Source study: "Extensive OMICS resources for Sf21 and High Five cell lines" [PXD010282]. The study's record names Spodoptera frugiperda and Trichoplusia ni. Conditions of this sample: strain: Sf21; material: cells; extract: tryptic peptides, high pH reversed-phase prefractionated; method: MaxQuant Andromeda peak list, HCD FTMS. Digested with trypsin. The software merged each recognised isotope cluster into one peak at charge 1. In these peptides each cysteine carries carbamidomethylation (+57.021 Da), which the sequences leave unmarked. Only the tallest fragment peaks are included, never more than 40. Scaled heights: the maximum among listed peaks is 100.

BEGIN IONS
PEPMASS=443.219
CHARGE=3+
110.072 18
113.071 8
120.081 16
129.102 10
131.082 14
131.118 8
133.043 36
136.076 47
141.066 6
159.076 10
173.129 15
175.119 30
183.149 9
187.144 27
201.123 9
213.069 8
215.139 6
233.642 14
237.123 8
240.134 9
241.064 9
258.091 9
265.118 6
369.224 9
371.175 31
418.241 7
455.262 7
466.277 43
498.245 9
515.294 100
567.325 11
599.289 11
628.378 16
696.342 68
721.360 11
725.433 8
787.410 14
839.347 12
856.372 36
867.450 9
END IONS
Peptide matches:
1) GTVTLCPTHADR	0.99
Molecular formula: C54H90N18O19S
Theoretical neutral mass: 1326.6350 Da
Matched intensity: 39%
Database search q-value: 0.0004
Order not fixed by the main ion series: G1-T2, V3-L5, H9-D11
Marked peaks: {"y1 +R": 175.12, "y4 +HAD": 498.25, "y5 +T": 599.29, "y6 +P": 696.34, "y7 +C": 856.37, "b2 +GT": 159.08, "y7-NH3": 839.35, "b2-H2O": 141.07, "b3-H2O": 240.13, "a2": 131.08, "internal-LCP": 371.18, "immonium H": 110.07, "immonium C(cam)": 133.04}